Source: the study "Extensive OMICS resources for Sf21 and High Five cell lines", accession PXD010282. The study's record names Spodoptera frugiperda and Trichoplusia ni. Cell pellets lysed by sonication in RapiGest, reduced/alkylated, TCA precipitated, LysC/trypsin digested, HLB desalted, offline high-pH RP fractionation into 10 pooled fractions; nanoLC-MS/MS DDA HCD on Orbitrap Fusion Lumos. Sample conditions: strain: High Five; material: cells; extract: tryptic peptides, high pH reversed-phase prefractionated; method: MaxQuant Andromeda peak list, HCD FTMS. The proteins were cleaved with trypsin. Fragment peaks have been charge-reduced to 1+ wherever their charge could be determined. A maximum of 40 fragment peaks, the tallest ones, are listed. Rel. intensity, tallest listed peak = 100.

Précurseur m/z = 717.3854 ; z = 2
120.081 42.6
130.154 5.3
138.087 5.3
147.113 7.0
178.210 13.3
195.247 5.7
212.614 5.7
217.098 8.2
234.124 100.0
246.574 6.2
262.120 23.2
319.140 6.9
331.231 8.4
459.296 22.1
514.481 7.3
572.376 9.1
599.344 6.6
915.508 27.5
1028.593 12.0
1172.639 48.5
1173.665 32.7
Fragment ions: y1 147.11, y3 331.23, y4 459.30, y5 572.38, y8 915.51, y9 1028.59, y11 1172.64, b2 262.12, b3 319.14, a2 234.12, imm F 120.08
Candidate: NFGSLDDLIQAIK 99%
Mods: none | Elemental formula: C64H104N16O21 | Theoretical neutral mass: 1432.7562 Da | Precursor error: +0.0 ppm | Intensity explained: 76% | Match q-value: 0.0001 | Neutral mass: 1432.756 Da